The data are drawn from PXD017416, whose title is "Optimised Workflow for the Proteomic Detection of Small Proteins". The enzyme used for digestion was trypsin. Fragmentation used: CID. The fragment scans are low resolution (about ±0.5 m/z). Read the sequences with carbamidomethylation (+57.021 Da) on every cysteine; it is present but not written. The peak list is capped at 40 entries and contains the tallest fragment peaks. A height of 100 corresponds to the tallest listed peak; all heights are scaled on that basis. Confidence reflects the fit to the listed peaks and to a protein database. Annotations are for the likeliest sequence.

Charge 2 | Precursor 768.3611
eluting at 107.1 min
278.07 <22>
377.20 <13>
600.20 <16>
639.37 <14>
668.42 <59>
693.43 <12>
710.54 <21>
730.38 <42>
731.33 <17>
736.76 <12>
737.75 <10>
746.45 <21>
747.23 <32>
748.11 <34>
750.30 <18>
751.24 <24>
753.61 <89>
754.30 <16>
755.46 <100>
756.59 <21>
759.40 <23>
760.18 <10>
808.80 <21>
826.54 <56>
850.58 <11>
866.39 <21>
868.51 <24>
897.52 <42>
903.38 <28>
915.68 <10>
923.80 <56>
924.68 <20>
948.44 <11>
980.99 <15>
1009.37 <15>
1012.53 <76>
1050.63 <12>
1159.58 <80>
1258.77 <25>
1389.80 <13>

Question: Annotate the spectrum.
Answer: y6 (668.42), y7 (755.46), y8 (826.54), y9 (897.52), y10 (1012.53), y11 (1159.58), y12 (1258.77), b2 (278.07), b3 (377.20), b5 (639.37), b6 (710.54), b8 (868.51), b13 (1389.80), b6-NH3 (693.43), b9-NH3 (948.44), precursor-H2O++ (759.40), y7 isotope (756.59)

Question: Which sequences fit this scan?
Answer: YNVFDAASPFGGYK
Posterior probability: 99%

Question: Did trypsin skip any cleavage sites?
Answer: None were missed.